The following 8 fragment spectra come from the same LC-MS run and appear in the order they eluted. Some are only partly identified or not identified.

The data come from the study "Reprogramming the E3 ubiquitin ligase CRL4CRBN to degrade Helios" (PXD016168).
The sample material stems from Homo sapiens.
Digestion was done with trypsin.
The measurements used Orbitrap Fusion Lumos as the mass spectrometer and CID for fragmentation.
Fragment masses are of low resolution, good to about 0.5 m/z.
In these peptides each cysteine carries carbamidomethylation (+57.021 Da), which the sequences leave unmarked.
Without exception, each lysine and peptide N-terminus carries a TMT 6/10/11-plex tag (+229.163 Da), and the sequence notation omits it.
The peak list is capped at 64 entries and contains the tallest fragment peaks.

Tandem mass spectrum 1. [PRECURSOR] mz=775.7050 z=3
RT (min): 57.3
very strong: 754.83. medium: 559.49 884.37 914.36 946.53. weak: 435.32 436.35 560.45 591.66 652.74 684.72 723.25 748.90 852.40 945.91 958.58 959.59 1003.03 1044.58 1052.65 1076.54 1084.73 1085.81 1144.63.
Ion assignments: 435.32 [y3+]; 591.66 [y10++]; 684.72 [y12++]; 748.90 [y13++]; 884.37 [y16++]; 559.49 [b3+]; 958.58 [b7+]; 1144.63 [b9+]; 723.25 [b12++]; 436.35 [y3+ iso1]; 560.45 [b3+ iso1]
Plausible peptides:
1. DVDAQAEGEGSRPSM[Oxidation]DLFR: 90%

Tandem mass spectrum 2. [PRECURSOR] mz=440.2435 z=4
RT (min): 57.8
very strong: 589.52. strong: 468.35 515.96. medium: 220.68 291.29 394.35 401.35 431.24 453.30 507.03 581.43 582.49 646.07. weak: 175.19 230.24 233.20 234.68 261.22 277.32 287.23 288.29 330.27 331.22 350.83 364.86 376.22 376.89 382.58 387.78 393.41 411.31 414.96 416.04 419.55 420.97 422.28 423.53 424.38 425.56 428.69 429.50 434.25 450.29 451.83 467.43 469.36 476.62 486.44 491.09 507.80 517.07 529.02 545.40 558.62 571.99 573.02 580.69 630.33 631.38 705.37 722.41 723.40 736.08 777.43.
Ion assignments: 401.35 [y3+]; 394.35 [y6++]; 451.83 [y7++]; 515.96 [y8++]; 589.52 [y9++]; 646.07 [y10++]; 431.24 [y10+++]; 331.22 [b1+]; 468.35 [b2+]; 581.43 [b3+]; 486.44 [b6++]; 736.08 [b10++]; 450.29 [b2-H2O+]; 469.36 [b2+ iso1]; 582.49 [b3+ iso1]
Plausible peptides:
1. THIFQDRDDLIR: 99%

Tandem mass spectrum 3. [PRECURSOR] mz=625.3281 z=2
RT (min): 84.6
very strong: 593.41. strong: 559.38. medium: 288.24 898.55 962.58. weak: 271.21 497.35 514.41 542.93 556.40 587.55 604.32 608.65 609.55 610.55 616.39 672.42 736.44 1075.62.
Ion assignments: 288.24 [y2+]; 514.41 [y4+]; 736.44 [b4+]; 962.58 [b6+]; 1075.62 [b7+]; 271.21 [y2-NH3+]; 497.35 [y4-NH3+]; 609.55 [y5-H2O+]; 616.39 [precursor-H2O++]
Plausible peptides:
1. MM[Oxidation]DIPEIR: 55%
2. M[Oxidation]MDIPEIR: 35%
Localization is not certain.

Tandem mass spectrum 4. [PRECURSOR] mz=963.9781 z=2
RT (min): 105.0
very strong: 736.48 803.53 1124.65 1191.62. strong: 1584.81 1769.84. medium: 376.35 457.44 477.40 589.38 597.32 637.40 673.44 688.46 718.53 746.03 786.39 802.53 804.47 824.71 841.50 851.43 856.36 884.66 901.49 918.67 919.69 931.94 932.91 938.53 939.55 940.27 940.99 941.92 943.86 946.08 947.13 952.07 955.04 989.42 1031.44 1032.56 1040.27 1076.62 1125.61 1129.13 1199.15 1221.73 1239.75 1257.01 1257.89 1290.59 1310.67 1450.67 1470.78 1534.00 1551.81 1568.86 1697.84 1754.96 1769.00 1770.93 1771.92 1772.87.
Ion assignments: 376.35 [y1+]; 477.40 [y2+]; 637.40 [y3+]; 736.48 [y4+]; 851.43 [y5+]; 938.53 [y6+]; 1124.65 [y7+]; 1239.75 [y8+]; 1310.67 [y9+]; 1470.78 [y10+]; 1584.81 [y11+]; 457.44 [b2+]; 688.46 [b4+]; 803.53 [b5+]; 989.42 [b6+]; 1076.62 [b7+]; 1191.62 [b8+]; 1290.59 [b9+]; 1450.67 [b10+]; 1551.81 [b11+]; 718.53 [y4-H2O+]; 1221.73 [y8-H2O+]; 786.39 [b5-NH3+]; 589.38 [a3+]; 955.04 [precursor-H2O++]; 804.47 [b5+ iso1]; 939.55 [y6+ iso1]; 1125.61 [y7+ iso1]
Plausible peptides:
1. INCADWSDVCTK: 99%

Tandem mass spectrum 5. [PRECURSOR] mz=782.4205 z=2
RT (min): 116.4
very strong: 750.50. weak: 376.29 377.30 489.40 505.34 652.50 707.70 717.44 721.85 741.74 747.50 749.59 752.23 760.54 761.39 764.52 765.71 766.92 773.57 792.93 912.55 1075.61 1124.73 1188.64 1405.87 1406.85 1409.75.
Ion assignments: 376.29 [y1+]; 489.40 [y2+]; 652.50 [y3+]; 505.34 [b2+]; 1188.64 [b7+]; 773.57 [precursor-H2O++]
Plausible peptides:
1. FQMEM[Oxidation]YIK: 65%
2. FQM[Oxidation]EMYIK: 25%
Localization is not certain.

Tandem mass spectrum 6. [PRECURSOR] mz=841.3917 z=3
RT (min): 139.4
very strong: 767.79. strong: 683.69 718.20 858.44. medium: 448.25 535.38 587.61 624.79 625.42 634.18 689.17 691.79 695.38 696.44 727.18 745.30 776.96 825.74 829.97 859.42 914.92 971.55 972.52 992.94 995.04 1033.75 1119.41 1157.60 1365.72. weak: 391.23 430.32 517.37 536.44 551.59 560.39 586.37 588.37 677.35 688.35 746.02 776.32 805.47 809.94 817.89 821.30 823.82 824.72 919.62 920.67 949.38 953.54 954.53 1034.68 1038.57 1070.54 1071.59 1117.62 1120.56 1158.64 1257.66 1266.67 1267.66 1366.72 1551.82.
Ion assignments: 391.23 [y3+]; 448.25 [y4+]; 535.38 [y5+]; 695.38 [y6+]; 858.44 [y7+]; 971.55 [y8+]; 1070.54 [y9+]; 1157.60 [y10+]; 1266.67 [b9+]; 1365.72 [b10+]; 683.69 [b10++]; 727.18 [b11++]; 1551.82 [b12+]; 914.92 [b14++]; 430.32 [y4-H2O+]; 677.35 [y6-H2O+]; 953.54 [y8-H2O+]; 718.20 [b11-H2O++]; 767.79 [b12-H2O++]; 536.44 [y5+ iso1]; 696.44 [y6+ iso1]; 859.42 [y7+ iso1]; 972.52 [y8+ iso1]; 1071.59 [y9+ iso1]; 1158.64 [y10+ iso1]; 1267.66 [b9+ iso1]; 1366.72 [b10+ iso1]
Plausible peptides:
1. EGTEEQDTFVSVIYCSGTDR: 99%

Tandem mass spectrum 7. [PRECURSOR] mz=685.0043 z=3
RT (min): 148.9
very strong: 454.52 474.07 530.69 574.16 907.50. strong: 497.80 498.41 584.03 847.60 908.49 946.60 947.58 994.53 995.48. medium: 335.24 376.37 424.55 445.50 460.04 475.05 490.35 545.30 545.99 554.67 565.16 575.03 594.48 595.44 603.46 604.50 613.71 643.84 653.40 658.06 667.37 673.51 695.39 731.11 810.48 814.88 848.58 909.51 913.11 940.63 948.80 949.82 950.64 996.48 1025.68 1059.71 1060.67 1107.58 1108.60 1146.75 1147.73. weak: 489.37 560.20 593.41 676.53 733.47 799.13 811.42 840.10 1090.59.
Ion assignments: 335.24 [y2+]; 594.48 [y4+]; 695.39 [y5+]; 907.50 [y7+]; 454.52 [y7++]; 994.53 [y8+]; 497.80 [y8++]; 1107.58 [y9+]; 554.67 [y9++]; 490.35 [b2+]; 603.46 [b3+]; 847.60 [b5+]; 424.55 [b5++]; 946.60 [b6+]; 474.07 [b6++]; 1059.71 [b7+]; 530.69 [b7++]; 1146.75 [b8+]; 574.16 [b8++]; 1090.59 [y9-NH3+]; 545.30 [y9-H2O++]; 810.48 [y6+ or b12++]
Plausible peptides:
1. M[Oxidation]IIEDVLSPDTCVCR: 99%

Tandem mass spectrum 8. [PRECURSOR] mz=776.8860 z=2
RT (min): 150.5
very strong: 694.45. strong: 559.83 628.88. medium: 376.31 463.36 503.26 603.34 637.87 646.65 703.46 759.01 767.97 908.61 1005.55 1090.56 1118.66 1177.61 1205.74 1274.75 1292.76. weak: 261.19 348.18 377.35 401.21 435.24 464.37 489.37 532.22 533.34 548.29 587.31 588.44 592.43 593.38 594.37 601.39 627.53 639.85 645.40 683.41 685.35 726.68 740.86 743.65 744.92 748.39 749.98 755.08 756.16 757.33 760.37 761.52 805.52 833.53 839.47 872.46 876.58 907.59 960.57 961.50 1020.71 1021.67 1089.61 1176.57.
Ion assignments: 261.19 [y2+]; 435.24 [y4+]; 805.52 [y7+]; 748.39 [b4+]; 1005.55 [b6+]; 1118.66 [b7+]; 1205.74 [b8+]; 1292.76 [b9+]; 1274.75 [b9-H2O+]; 1090.56 [a7+]; 767.97 [precursor-H2O++]
Plausible peptides:
1. EELM[Oxidation]QELSSLE: 90%